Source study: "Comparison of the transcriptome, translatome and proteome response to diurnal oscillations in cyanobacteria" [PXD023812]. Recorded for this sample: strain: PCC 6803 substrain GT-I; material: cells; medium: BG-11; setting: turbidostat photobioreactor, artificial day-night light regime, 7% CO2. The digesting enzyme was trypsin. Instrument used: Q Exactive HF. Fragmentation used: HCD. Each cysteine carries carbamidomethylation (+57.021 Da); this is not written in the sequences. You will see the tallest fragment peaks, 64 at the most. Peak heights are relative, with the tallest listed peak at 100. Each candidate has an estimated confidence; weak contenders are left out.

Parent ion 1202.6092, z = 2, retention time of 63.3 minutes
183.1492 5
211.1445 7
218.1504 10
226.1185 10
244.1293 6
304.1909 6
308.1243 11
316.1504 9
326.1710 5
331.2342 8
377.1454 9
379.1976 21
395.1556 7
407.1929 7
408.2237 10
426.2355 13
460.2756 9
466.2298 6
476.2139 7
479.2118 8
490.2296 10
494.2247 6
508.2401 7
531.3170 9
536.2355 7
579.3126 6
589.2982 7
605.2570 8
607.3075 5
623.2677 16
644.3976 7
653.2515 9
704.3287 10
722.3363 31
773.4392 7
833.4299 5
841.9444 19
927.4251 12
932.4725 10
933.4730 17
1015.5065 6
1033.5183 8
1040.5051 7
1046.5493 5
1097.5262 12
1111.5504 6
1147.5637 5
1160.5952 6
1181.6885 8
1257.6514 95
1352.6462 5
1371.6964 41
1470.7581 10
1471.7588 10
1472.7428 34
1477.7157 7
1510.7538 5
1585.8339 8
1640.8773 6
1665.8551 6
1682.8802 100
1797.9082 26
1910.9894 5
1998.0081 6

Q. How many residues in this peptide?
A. Residues: 22.

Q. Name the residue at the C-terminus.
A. Lysine (K).

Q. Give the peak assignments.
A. y2 218.15; y3 331.23; y4 460.28; y5 531.32; y6 644.40; y7 773.44; y8 933.47; y9 1046.55; y10 1160.60; y11 1257.65; y12 1371.70; y13 1472.74; y14 1585.83; y15 1682.88; y15++ 841.94; y16 1797.91; y17 1910.99; y18 1998.01; b3 244.13; b4 407.19; b5 494.22; b6 607.31; b7 722.34; b9 932.47; b10 1033.52; b11 1147.56; y15-NH3 1665.86; y15-NH3++ 833.43; b3-H2O 226.12; b5-H2O 476.21; b6-H2O 589.30; b7-H2O 704.33; b10-H2O 1015.51; a4 379.20; a5 466.23; a6 579.31; int. PL-CO 183.15; int. PL 211.14; int. SGY 308.12; int. SLD 316.15; int. LDP 326.17; int. SGYS 395.16; int. PLTN 426.24; int. YSLD 479.21

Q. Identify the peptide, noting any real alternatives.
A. VSGYSLDPLTNPNLCELAEIAK
How sure: secure

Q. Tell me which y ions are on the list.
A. y2, y3, y4, y5, y6, y7, y8, y9, y10, y11, y12, y13, y14, y15, y16, y17 and y18.